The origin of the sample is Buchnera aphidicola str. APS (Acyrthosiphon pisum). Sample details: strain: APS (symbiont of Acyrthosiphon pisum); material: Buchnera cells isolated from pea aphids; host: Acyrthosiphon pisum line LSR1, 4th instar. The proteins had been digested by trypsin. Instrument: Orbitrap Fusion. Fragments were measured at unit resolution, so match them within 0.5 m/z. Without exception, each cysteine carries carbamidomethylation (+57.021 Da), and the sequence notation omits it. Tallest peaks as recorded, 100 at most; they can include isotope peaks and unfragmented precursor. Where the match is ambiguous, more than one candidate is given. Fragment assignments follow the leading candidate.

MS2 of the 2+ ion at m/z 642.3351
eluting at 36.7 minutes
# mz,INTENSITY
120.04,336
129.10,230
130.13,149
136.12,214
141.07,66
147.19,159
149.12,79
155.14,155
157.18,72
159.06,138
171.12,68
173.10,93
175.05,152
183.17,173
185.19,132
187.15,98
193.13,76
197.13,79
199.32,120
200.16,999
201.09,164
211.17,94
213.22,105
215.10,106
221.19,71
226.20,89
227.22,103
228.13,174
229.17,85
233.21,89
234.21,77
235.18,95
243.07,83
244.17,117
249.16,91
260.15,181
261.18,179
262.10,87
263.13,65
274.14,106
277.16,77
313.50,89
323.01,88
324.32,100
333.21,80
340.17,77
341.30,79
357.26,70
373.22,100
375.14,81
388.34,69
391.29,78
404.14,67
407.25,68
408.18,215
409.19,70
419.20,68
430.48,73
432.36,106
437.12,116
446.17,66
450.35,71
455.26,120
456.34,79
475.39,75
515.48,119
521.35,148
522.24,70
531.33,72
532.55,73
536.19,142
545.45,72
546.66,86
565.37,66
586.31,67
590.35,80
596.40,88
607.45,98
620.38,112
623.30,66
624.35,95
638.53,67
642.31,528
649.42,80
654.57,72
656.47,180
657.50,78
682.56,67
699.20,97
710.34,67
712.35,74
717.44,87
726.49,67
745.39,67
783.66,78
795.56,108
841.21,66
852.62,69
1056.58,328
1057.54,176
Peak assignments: Imm-F at 120.04, y1-18 at 129.10, Imm-Y at 136.12, y1 at 147.19, a2 at 200.16, b2-17 at 211.17, b2 at 228.13, y2-17 at 244.17, y2 at 261.18, y3-17 at 391.29, y3 at 408.18, y3 13C at 409.19, y4 at 521.35, y4 13C at 522.24, y5 at 620.38, b7-18 at 745.39, y9 at 1056.58, y9 13C at 1057.54
Candidate peptides:
1. NISDAYVIFNK: 99%
Mods: none; Chemical formula: C59H90N14O18; Theoretical neutral mass: 1282.6558 Da; Precursor mass error: -0.1 ppm; Intensity explained: 32%; Backbone bonds with an ion: 6 of 10; Order not shown by the fragments: N1-I2, S3-Y6